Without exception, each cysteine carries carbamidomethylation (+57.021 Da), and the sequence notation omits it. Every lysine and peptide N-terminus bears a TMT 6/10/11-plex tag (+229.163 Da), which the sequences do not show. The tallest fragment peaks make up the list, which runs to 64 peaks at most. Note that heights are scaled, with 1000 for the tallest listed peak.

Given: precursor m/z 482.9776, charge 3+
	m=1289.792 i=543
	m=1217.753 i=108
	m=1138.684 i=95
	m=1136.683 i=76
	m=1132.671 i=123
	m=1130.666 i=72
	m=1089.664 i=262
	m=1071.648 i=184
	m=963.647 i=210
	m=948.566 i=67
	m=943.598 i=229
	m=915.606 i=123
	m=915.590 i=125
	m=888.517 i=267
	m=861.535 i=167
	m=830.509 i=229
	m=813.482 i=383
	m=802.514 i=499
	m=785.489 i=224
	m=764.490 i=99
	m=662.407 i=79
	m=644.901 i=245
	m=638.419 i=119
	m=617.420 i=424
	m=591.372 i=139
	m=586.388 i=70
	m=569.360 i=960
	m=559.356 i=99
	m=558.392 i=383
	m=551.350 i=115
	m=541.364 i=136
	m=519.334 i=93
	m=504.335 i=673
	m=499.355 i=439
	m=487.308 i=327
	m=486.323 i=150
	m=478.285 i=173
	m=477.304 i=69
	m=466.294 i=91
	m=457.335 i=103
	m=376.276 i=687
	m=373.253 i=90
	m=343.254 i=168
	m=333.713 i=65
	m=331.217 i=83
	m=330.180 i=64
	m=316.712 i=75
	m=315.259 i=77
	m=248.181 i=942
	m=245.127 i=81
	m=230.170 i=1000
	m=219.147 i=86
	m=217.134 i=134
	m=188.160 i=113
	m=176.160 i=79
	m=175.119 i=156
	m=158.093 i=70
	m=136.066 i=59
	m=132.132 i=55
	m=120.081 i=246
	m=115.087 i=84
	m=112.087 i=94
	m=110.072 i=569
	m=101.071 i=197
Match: LRSPFLQK
Estimated confidence: very high, 99%
Also possible: none
Precursor mass error: -1.0 ppm | Explained intensity: 57% | Cleavages seen: 7 of 7 | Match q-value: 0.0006 | Measured neutral mass: 1445.911 Da | Order not shown by the fragments: none
Peaks accounted for:
	m=1289.792 i=543 none
	m=1217.753 i=108 none
	m=1138.684 i=95 none
	m=1136.683 i=76 none
	m=1132.671 i=123 none
	m=1130.666 i=72 none
	m=1089.664 i=262 none
	m=1071.648 i=184 b7
	m=963.647 i=210 none
	m=948.566 i=67 y6
	m=943.598 i=229 b6
	m=915.606 i=123 none
	m=915.590 i=125 none
	m=888.517 i=267 none
	m=861.535 i=167 y5
	m=830.509 i=229 b5
	m=813.482 i=383 b5-NH3
	m=802.514 i=499 a5
	m=785.489 i=224 none
	m=764.490 i=99 y4
	m=662.407 i=79 none
	m=644.901 i=245 none
	m=638.419 i=119 none
	m=617.420 i=424 y3
	m=591.372 i=139 none
	m=586.388 i=70 b3
	m=569.360 i=960 b3-NH3
	m=559.356 i=99 none
	m=558.392 i=383 a3
	m=551.350 i=115 none
	m=541.364 i=136 none
	m=519.334 i=93 none
	m=504.335 i=673 y2
	m=499.355 i=439 b2
	m=487.308 i=327 y2-NH3
	m=486.323 i=150 y2-H2O
	m=478.285 i=173 none
	m=477.304 i=69 parent-NH3^3+
	m=466.294 i=91 none
	m=457.335 i=103 none
	m=376.276 i=687 y1
	m=373.253 i=90 none
	m=343.254 i=168 b1
	m=333.713 i=65 b4-NH3^2+
	m=331.217 i=83 none
	m=330.180 i=64 none
	m=316.712 i=75 none
	m=315.259 i=77 a1
	m=248.181 i=942 none
	m=245.127 i=81 internal PF
	m=230.170 i=1000 tag ion
	m=219.147 i=86 none
	m=217.134 i=134 internal PF-CO
	m=188.160 i=113 none
	m=176.160 i=79 none
	m=175.119 i=156 none
	m=158.093 i=70 none
	m=136.066 i=59 none
	m=132.132 i=55 none
	m=120.081 i=246 F immonium
	m=115.087 i=84 none
	m=112.087 i=94 R-NH3 immonium
	m=110.072 i=569 none
	m=101.071 i=197 Q immonium

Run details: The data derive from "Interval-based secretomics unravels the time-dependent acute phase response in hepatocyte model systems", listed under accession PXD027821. In terms of species, the sample is from Homo sapiens. Sample details: material: secretome (cell culture supernatant). The peptides result from digestion with trypsin. Acquisition instrument: Q Exactive.